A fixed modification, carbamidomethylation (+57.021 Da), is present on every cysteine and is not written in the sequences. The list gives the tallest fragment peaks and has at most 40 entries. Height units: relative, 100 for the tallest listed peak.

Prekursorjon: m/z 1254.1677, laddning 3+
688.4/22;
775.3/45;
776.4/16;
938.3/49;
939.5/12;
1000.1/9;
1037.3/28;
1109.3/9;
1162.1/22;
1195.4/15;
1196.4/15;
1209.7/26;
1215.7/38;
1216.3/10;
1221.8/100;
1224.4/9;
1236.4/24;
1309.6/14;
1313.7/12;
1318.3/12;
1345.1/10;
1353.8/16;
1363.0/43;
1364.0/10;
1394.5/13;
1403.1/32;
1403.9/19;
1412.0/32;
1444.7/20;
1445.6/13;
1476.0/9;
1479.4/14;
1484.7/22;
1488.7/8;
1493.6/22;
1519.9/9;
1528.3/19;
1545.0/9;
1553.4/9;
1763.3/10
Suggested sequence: EWKNNPES(ph)DEETNTDEET(ph)EQSAVYSPSANTAK
Conf.: less likely, 20%
Also possible: EWKNNPES(ph)DEETNT(ph)DEETEQSAVYSPSANTAK [less likely, 20%]; EWKNNPES(ph)DEET(ph)NTDEETEQSAVYSPSANTAK [less likely, 15%]; EWKNNPES(ph)DEETNTDEETEQS(ph)AVYSPSANTAK [less likely, 15%]
Matched peaks (top candidate): 688.4 (y7), 775.3 (y8), 938.3 (y9), 1195.4 (y12), 1162.1 (y21(2+)), 1545.0 (y27(2+)), 1309.6 (b10), 1000.1 (b16(2+)), 1412.0 (b23(2+)), 1493.6 (b24(2+)), 1313.7 (b22-98(2+)), 1403.1 (b23-18(2+)), 1444.7 (b24-98(2+)), 1484.7 (b24-18(2+)), 1763.3 (b30-18(2+)), 1037.3 (y10 or a8), 1318.3 (b21-17(2+) or b21-18(2+)), 1221.8 (parent-98(3+)), 776.4 (y8 M+1), 939.5 (y9 M+1)

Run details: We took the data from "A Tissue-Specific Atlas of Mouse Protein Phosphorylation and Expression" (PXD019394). This one is from Mus musculus. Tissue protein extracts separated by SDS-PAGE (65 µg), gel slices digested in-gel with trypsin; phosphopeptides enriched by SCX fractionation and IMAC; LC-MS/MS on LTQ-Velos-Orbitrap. The sample: run type: fraction series; material: testis; extract: phosphopeptides, SCX-IMAC enrichment; fraction: 5. enzyme=trypsin. Fragmentation type: CID. The fragment scans are low resolution (about ±0.5 m/z).